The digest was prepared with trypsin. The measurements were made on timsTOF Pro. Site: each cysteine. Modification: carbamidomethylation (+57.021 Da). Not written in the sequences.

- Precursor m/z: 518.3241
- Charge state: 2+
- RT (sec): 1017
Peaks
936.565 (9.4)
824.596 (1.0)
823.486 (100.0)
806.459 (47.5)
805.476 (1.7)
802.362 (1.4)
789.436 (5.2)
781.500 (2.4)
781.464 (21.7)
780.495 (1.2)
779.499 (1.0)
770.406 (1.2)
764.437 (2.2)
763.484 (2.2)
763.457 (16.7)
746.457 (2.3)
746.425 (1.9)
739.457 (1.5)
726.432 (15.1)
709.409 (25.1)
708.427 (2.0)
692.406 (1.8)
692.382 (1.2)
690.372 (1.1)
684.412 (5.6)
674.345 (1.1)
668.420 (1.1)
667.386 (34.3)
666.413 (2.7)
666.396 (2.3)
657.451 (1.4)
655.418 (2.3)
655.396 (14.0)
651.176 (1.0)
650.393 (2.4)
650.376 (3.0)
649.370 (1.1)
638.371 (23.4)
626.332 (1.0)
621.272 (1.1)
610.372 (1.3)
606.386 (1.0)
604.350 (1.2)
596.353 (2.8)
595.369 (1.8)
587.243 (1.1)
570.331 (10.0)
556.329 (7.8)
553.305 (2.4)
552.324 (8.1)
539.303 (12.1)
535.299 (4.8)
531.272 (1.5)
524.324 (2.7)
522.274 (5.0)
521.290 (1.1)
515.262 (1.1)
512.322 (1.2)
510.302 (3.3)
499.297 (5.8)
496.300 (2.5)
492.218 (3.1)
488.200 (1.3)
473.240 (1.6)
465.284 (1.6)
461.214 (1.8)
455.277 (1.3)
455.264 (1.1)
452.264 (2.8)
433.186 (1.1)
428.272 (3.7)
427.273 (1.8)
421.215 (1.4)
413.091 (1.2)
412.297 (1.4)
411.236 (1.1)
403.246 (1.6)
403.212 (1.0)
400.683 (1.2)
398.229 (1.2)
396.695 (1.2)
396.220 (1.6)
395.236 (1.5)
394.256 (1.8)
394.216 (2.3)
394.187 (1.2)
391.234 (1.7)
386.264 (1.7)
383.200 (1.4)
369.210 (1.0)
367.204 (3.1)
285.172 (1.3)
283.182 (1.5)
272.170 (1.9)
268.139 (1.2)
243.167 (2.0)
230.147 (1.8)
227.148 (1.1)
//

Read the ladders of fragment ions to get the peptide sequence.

A neutral mass of 1034.634 Da follows from the precursor at m/z 518.3241 with charge 2+.

y series, reading in from the C-terminus, initial value water plus a proton (19.018):
y2 272.170: +253.152 = a gap consistent with P + R
y3 428.272: +156.102 = R
y4 556.329: +128.057 = Q
y5 655.396: +99.067 = V
y6 726.432: +71.036 = A
y7 823.486: +97.054 = P
y8 936.565: +113.079 = L/I
The gap from the last y ion to the whole peptide (MH+) is 99.08, which corresponds to V

What the steps support is VLPAVQR<gap 253.152>; they leave the rest open. L is written for L/I.

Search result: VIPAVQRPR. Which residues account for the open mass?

253.152 Da is PR, whose residues add up to 253.154.
Its calculated mass is 1034.635 Da, and the precursor gives 1034.634.

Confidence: confident, 99%
Peak assignments:
272.170 y2
396.220 internal PAVQ
428.272 y3
539.303 y4-NH3
552.324 internal PAVQR
556.329 y4
638.371 y5-NH3
649.370 internal PAVQRP
655.396 y5
709.409 y6-NH3
726.432 y6
746.457 b7-H2O
806.459 y7-NH3
823.486 y7
936.565 y8